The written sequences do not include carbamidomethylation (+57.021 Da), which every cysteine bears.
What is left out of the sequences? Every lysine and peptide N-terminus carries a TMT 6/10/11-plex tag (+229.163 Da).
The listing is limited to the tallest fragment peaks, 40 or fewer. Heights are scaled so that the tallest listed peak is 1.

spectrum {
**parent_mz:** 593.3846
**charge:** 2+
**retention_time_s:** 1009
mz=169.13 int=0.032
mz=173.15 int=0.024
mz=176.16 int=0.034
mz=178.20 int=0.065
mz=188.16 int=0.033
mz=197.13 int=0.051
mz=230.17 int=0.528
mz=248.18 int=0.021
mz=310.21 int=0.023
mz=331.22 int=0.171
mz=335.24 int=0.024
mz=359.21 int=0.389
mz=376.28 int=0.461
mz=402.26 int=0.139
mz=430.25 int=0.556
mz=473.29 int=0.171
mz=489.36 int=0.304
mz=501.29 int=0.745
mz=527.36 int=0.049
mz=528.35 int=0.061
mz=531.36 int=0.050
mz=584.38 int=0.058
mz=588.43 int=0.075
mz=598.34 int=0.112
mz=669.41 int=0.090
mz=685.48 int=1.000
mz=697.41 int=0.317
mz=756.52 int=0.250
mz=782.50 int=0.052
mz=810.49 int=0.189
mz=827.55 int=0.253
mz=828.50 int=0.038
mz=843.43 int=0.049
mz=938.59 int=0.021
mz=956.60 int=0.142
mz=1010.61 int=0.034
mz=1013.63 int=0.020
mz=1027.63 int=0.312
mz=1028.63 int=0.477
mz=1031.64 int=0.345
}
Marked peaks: 169.13 -> internal-PV-28, 197.13 -> internal-PV, 230.17 -> whole tag, 310.21 -> internal-PVI, 331.22 -> a1, 359.21 -> b1, 376.28 -> y1, 402.26 -> a2, 430.25 -> b2, 473.29 -> a3, 489.36 -> y2, 501.29 -> b3, 584.38 -> prec-18(2+), 588.43 -> y3, 598.34 -> b4, 669.41 -> a5, 685.48 -> y4, 697.41 -> b5, 756.52 -> y5, 782.50 -> a6, 810.49 -> b6, 827.55 -> y6
Candidate: EAAPVIK
Conf.: high
PTMs: only the fixed ones
Formula: C49[13C]8H98N10[15N]2O14
Matched intensity: 77%
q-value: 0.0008
Species: Mus musculus
Order not shown by the fragments: none

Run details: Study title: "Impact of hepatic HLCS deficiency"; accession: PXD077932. Material from Mus musculus was analysed. Sample conditions: run type: fraction series; material: liver; genotype: Hlcs floxed; time: 24 h fasted; tmt mix: eGFP-injected control and iCre-injected Hlcs liver knockout; fraction: 1. The digestion used trypsin. These are HCD spectra acquired on Orbitrap Fusion Lumos.